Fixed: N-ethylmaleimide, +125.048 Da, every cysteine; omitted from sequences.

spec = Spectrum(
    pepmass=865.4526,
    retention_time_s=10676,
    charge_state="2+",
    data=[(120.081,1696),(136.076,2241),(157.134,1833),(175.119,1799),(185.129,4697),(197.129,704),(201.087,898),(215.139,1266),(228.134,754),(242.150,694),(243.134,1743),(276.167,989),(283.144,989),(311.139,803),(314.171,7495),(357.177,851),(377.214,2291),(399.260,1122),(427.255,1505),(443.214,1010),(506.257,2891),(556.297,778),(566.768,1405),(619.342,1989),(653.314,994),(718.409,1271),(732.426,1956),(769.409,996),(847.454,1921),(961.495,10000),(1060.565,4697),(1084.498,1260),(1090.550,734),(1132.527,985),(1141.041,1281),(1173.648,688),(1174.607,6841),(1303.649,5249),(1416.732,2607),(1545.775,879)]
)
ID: LAELENVNDLLETTR - 0.99
PTMs: none
Elemental formula: C73H124N20O28
Share of listed intensity explained: 82%
Bonds covered: 13 of 14
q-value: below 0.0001
Species: Drosophila melanogaster
Observed mass: 1728.891 Da
Stretches of unproven order: L1-A2
Matched peaks:
- 961.495: y8
- 314.171: b3
- 1174.607: y10
- 1303.649: y11
- 185.129: b2
- 1060.565: y9
- 506.257: y4
- 1416.732: y12
- 377.214: y3
- 619.342: y5
- 732.426: y6
- 847.454: y7
- 157.134: a2
- 175.119: y1
- 243.134: int. EL
- 427.255: b4
- 215.139: int. EL-28
- 399.260: a4
- 443.214: int. AELE
- 769.409: b7
- 653.314: b6-17
- 276.167: y2
- 201.087: int. AE
- 1545.775: y13
- 357.177: int. LEN
- 556.297: b5

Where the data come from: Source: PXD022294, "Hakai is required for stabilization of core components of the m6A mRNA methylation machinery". The sample was prepared from Drosophila melanogaster. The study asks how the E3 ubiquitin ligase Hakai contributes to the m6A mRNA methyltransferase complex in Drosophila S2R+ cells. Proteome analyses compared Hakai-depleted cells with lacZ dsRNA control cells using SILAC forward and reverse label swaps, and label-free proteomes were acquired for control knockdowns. The sample: strain: S2R+; material: cells; genotype: control knockdown (lacZ dsRNA). enzyme=trypsin. Measured on Q Exactive Plus (HCD).